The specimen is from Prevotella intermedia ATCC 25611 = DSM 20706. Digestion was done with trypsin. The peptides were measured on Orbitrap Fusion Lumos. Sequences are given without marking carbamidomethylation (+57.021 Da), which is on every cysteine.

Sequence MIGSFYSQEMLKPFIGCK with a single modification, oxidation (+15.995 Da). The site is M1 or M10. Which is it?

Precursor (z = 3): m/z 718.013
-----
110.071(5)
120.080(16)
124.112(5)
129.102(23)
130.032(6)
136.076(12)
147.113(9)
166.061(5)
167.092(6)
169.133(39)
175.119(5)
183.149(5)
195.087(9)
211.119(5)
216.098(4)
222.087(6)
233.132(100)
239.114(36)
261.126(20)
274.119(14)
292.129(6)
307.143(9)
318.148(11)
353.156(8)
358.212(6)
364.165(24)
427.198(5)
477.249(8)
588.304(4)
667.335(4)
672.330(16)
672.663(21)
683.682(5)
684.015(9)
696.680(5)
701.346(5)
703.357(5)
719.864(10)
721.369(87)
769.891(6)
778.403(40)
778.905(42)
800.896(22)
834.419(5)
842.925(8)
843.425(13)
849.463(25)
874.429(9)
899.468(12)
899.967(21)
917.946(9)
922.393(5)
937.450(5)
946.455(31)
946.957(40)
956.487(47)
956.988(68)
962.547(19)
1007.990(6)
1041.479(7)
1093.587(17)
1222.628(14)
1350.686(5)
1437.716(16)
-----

It is M1, and not M10, that fits b2 at 261.126, y13(2+) at 800.896 and y16(2+) at 946.455. Position of the modification: M1. Written out: M[Oxidation]IGSFYSQEMLKPFIGCK.

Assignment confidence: near certain
Marked peaks: 120.08 (Imm-F), 129.10 (y1-H2O), 136.08 (Imm-Y), 147.11 (y1), 216.10 (internal-SQ), 233.13 (a2), 261.13 (b2), 274.12 (internal-GSF-H2O), 292.13 (internal-GSF), 307.14 (y2), 318.15 (b3), 358.21 (internal-PFI), 364.17 (y3), 477.25 (y4), 667.34 (y11-NH3(2+)), 696.68 (precursor-CH4SO(3+)), 721.37 (y6), 800.90 (y13(2+)), 849.46 (y7), 874.43 (y14(2+)), 917.95 (y15(2+)), 937.45 (y16-H2O(2+)), 946.46 (y16(2+)), 946.96 (y16(2+)+i), 962.55 (y8), 1093.59 (y9), 1222.63 (y10), 1350.69 (y11), 1437.72 (y12)